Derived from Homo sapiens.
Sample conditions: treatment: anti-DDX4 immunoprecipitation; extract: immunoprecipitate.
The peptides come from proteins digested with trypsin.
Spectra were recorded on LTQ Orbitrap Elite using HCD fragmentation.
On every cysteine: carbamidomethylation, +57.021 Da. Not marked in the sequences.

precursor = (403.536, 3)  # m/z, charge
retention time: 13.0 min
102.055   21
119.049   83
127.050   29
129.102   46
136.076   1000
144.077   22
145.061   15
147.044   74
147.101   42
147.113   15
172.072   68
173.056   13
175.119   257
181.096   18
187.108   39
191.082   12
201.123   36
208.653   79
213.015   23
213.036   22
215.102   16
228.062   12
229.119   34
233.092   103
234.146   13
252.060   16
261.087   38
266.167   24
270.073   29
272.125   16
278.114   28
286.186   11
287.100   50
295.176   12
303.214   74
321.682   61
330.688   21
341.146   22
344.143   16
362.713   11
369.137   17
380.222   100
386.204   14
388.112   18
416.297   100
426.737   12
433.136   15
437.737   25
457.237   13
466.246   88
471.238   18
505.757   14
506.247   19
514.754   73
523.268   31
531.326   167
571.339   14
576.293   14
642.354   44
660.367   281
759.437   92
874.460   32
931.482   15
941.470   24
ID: YNGDVEDIKR (99%)
Modified residues: none
Monoisotopic mass: 1207.5833 Da
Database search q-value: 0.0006
Source protein: LIM domain only protein 7 (LMO7, Q8WWI1)
Residues: 939-948
Organism: Homo sapiens
Order not fixed by the main ion series: none
Peak annotations:
102.055  imm E
136.076  imm Y
144.077  NG-CO internal
145.061  GD-CO internal
172.072  NG internal
173.056  GD internal
175.119  y1
187.108  DV-CO internal
201.123  VE-CO internal
208.653  y3^2
215.102  DV internal
229.119  VE internal
261.087  b2-NH3
266.167  y4^2
272.125  GDV internal
278.114  b2
286.186  y2-NH3
287.100  NGD internal
303.214  y2
321.682  y5-H2O^2
330.688  y5^2
380.222  y6^2
416.297  y3
433.136  b4-NH3
437.737  y7^2
457.237  y8-H2O^2
466.246  y8^2
514.754  y9-NH3^2
523.268  y9^2
531.326  y4
642.354  y5-H2O
660.367  y5
759.437  y6
874.460  y7
931.482  y8